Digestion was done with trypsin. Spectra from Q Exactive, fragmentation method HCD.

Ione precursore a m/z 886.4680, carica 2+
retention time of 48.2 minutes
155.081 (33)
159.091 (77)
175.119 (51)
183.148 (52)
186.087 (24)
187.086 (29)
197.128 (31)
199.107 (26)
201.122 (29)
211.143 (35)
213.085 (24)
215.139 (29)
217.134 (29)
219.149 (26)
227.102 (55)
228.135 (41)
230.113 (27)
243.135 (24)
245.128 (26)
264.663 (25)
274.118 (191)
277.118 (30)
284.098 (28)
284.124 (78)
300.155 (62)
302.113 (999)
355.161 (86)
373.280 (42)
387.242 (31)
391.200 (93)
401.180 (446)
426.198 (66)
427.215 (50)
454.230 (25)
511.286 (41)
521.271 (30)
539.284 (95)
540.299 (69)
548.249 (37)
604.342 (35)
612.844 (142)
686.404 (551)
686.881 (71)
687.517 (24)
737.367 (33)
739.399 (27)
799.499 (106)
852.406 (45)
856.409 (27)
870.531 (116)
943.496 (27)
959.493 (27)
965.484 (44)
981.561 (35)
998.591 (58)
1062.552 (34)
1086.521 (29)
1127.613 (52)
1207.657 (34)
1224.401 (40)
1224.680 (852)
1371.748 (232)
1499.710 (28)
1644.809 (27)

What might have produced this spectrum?
DWVFPEQALPTDLIK
Conf.: confident
Alternative assignments: -

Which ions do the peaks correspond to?
y3	373.280
y6	686.404
y8	870.531
y9	998.591
y11	1224.680
y11++	612.844
y12	1371.748
b2	302.113
b3	401.180
b4	548.249
b9	1086.521
y9-NH3	981.561
y11-NH3	1207.657
a2	274.118
int. LP-CO	183.148
int. PT	199.107
int. LP	211.143
int. FP-CO	217.134
int. PE	227.102
int. FP	245.128
int. PEQ	355.161
int. PEQA	426.198
int. LPTD	427.215
int. PEQAL	539.284
int. PTDLI	540.299
Imm-W	159.091

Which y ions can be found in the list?
y3, y6, y8, y9, y11 and y12.

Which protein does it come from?
Lipoxygenase (LOC104224166, A0A1U7W617, Nicotiana sylvestris), residues 597 to 611 (shared; other genes: 2).